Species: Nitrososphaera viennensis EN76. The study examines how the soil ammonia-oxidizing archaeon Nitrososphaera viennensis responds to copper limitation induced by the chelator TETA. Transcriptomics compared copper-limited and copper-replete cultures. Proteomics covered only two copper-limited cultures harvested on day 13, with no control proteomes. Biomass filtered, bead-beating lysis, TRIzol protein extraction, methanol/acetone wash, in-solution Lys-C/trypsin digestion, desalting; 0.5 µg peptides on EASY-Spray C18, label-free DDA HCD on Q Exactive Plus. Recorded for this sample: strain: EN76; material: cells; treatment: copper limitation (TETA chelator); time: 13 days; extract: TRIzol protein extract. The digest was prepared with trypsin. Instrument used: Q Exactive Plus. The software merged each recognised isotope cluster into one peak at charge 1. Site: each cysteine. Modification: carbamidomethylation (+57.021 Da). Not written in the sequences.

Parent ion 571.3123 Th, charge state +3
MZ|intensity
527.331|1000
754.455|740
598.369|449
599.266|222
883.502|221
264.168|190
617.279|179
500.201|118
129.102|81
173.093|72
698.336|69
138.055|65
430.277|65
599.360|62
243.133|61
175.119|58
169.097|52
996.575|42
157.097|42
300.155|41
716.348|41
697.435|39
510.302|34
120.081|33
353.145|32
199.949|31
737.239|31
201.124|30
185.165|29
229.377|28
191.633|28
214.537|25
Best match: EASTEVVLEGVAPALAR (99%)
Mods: none | Protein match: Putative anaerobic ribonucleoside-triphosphate reductase (NVIE_020280, A0A060HM85) | Position in protein: 319-335 | Precursor neutral mass: 1710.915 Da
Fragment ions: 129.102: int GV-28; 157.097: int GV; 169.097: int AP; 173.093: a2; 175.119: y1; 243.133: int LE; 264.168: y5^2; 300.155: int LEG; 430.277: y4; 500.201: b5-18; 510.302: y5-17; 527.331: y5; 598.369: y6; 599.266: b6-18; 617.279: b6; 697.435: y7; 698.336: b7-18; 716.348: b7; 754.455: y8; 883.502: y9; 996.575: y10